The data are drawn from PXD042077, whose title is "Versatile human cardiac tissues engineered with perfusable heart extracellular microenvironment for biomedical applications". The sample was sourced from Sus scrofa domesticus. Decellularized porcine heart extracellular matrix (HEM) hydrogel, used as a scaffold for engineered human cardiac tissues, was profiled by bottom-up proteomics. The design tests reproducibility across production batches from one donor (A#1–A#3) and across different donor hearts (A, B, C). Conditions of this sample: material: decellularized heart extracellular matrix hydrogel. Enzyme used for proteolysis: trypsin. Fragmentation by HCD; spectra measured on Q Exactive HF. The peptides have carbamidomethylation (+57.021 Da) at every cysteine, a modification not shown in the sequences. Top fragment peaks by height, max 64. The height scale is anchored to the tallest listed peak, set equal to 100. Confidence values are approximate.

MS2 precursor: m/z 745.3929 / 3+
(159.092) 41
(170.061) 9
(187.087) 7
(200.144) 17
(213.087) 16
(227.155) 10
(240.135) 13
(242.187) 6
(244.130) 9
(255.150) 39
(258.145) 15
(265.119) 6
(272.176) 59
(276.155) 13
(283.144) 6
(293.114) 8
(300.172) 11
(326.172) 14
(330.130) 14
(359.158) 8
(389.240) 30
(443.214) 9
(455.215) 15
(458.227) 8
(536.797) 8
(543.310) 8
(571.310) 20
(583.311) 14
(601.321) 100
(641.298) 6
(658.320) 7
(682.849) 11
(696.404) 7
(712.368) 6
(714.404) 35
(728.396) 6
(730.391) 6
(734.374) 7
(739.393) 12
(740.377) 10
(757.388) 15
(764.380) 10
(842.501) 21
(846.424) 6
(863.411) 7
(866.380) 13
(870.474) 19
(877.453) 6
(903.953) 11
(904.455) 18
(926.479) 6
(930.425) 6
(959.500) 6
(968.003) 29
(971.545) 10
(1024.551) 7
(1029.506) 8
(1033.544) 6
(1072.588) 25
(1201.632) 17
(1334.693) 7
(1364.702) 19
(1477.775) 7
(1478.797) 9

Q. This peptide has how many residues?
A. The peptide is 18 residues long.

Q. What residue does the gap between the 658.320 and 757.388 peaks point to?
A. The distance between the peaks is 99.068, which fits the residue mass of valine (V), 99.068.

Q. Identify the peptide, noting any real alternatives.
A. {"WLKDDVLYETEKLPDLEK": "firm, 99%"}

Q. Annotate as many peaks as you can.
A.
- 276.155: y2
- 389.240: y3
- 601.321: y5
- 714.404: y6
- 842.501: y7
- 971.545: y8
- 1072.588: y9
- 536.797: y9++
- 1201.632: y10
- 1364.702: y11
- 682.849: y11++
- 1477.775: y12
- 739.393: y12++
- 903.953: y15++
- 968.003: y16++
- 1024.551: y17++
- 300.172: b2
- 658.320: b5
- 757.388: b6
- 870.474: b7
- 1033.544: b8
- 258.145: y2-H2O
- 583.311: y5-H2O
- 730.391: y12-H2O++
- 959.500: y16-NH3++
- 641.298: b5-NH3
- 272.176: a2
- 213.087: internal PD
- 242.187: internal LK
- 244.130: internal KD
- 265.119: internal YE-CO
- 293.114: internal YE
- 326.172: internal LPD
- 330.130: internal DDV
- 359.158: internal KDD
- 443.214: internal DDVL
- 455.215: internal PDLE
- 458.227: internal KDDV
- 159.092: imm W
- 904.455: y15++ 13C

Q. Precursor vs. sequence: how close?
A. Calculated m/z: 745.3912; error: +2.3 ppm.

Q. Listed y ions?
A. y2, y3, y5, y6, y7, y8, y9, y10, y11, y12, y15, y16 and y17.